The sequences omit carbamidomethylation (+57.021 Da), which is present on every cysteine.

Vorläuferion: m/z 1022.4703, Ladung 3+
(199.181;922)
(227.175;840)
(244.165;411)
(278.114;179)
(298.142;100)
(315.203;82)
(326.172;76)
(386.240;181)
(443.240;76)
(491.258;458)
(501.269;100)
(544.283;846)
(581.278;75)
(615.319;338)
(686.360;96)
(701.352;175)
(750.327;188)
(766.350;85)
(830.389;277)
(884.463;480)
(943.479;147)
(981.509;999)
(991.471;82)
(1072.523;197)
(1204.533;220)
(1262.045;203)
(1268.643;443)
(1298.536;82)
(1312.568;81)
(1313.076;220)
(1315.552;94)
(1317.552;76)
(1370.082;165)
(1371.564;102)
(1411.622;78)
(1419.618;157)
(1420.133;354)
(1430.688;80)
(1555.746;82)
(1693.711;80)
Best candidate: LLVDTNGNNGEDHEGTEPTEIEAEDAAPK [fairly confident]
Modifications: none | Molecular formula: C126H197N35O54 | Calculated mass: 3064.3745 Da | Matched intensity: 40% | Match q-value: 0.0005 | Source protein: Protein RecA (recA, A0A1Z3NBS7) | Species: Bdellovibrio bacteriovorus | Measured neutral mass: 3064.389 Da
Fragment ions: y2 +PK (244.17); y3 +A (315.20); y4 +A (386.24); y5 +D (501.27); y7 +AE (701.35); y8 +E (830.39); y9 +I (943.48); y10 +E (1072.52); y25²⁺ (1313.08); y27²⁺ +VD (1420.13); b2 +LL (227.18); b27²⁺ (1411.62); a2 (199.18)

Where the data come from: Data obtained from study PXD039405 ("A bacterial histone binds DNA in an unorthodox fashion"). The sample: organism: Bdellovibrio bacteriovorus; material: cells; extract: whole cell extract; method: Q Exactive, HCD, 120 min gradient. Digestion: trypsin. Fragmentation was carried out by HCD.